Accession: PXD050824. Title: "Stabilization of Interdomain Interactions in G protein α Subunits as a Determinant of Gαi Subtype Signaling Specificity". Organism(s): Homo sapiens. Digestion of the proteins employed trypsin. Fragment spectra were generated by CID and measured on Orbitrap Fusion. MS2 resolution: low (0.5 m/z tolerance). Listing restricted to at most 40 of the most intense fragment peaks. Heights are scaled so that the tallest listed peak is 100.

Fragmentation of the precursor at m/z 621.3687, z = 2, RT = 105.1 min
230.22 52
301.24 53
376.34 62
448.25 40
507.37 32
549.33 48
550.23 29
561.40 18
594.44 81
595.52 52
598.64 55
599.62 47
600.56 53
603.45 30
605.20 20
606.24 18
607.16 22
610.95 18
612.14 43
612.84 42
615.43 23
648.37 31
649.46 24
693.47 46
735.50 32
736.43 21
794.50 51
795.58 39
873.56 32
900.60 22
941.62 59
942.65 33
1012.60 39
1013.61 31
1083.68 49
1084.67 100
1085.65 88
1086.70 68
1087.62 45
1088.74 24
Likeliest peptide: [TMT6plex]-AFTVSMK[TMT6plex]
How sure: 99%
Theoretical neutral mass: 1240.7255 Da; Bonds covered: 6 of 6; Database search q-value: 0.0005; From protein: NPC intracellular cholesterol transporter 1 (NPC1, O15118); Residues: 1174-1180; Protein's organism: Homo sapiens
Assignments: 594.44 (y_3) | 376.34 (y_1) | 941.62 (y_6) | 301.24 (b_1) | 794.50 (y_5) | 549.33 (b_3) | 693.47 (y_4) | 612.14 (parent-H2O²⁺) | 448.25 (b_2) | 942.65 (y_6 iso1) | 735.50 (b_5) | 507.37 (y_2) | 648.37 (b_4)